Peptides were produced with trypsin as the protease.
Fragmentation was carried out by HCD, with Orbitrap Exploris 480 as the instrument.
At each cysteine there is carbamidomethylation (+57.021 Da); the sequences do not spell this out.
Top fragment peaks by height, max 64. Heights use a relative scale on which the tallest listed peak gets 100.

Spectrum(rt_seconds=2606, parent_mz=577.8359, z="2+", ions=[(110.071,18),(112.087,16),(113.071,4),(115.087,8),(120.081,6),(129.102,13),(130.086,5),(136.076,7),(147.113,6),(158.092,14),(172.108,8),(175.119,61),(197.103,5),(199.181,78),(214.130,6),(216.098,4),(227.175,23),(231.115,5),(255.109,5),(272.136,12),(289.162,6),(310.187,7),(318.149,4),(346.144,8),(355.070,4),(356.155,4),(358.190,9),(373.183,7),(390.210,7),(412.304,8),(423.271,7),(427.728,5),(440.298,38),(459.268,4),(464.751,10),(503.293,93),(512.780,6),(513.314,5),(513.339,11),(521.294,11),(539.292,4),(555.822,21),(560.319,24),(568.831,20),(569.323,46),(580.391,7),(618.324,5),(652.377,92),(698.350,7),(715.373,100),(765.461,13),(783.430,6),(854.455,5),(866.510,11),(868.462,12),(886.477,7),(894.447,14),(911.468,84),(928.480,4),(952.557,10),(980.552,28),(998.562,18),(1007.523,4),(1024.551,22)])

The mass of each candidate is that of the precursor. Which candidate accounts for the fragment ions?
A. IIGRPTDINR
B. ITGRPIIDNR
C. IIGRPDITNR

C

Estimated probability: 0.99
Identified fragments: 112.09 -> immonium R-NH3 | 158.09 -> y1-NH3 | 175.12 -> y1 | 199.18 -> a2 | 214.13 -> int. GR | 216.10 -> int. TN | 227.18 -> b2 | 272.14 -> y2-NH3 | 289.16 -> y2 | 358.19 -> y6++ | 373.18 -> y3-NH3 | 390.21 -> y3 | 412.30 -> a4 | 423.27 -> b4-NH3 | 427.73 -> y7-NH3++ | 440.30 -> b4 | 464.75 -> y8++ | 503.29 -> y4 | 512.78 -> y9-NH3++ | 521.29 -> y9++ | 568.83 -> precursor-H2O++ | 569.32 -> precursor-NH3++ | 618.32 -> y5 | 652.38 -> b6 | 698.35 -> y6-NH3 | 715.37 -> y6 | 765.46 -> b7 | 854.46 -> y7-NH3 | 866.51 -> b8 | 911.47 -> y8-NH3 | 952.56 -> a9 | 980.55 -> b9 | 1024.55 -> y9-NH3